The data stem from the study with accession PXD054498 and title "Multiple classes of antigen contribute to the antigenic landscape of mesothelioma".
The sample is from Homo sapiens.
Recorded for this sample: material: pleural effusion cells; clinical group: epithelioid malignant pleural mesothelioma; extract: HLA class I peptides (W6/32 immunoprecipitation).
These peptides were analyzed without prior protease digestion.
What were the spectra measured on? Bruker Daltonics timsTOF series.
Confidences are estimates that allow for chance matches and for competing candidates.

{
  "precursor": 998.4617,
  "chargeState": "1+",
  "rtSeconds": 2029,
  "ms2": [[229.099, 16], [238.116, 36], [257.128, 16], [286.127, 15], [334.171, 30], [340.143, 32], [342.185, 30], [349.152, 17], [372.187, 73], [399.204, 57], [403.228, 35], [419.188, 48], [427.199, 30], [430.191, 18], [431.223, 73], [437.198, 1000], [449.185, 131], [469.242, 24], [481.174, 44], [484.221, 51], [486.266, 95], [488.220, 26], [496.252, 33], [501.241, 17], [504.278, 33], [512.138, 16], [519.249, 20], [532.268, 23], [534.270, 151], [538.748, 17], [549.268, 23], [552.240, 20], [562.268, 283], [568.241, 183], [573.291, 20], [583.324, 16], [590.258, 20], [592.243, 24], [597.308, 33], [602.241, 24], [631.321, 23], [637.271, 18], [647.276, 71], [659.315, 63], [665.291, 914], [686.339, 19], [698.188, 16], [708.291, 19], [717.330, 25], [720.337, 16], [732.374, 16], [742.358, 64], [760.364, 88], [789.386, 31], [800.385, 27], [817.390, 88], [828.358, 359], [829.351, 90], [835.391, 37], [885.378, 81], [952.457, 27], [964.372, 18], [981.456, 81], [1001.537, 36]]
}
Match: IGYPMPTGY (confident)
PTMs: none | Monoisotopic mass: 997.4579 Da | Share of listed intensity explained: 79% | Bond coverage: 8 of 8 | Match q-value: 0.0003 | Residues whose order the peaks leave open: none
Ions assigned: int PM at 229.10 | b3 at 334.17 | y3 at 340.14 | a4 at 403.23 | y4-H2O at 419.19 | int PMPT at 427.20 | b4 at 431.22 | y4 at 437.20 | int GYPM at 449.19 | int PMPTG at 484.22 | a5 at 534.27 | b5 at 562.27 | y5 at 568.24 | a6 at 631.32 | y6-H2O at 647.28 | b6 at 659.32 | y6 at 665.29 | a7 at 732.37 | b7-H2O at 742.36 | b7 at 760.36 | a8 at 789.39 | b8 at 817.39 | y7 at 828.36 | y7 13C at 829.35 | y8 at 885.38 | prec-NH3 at 981.46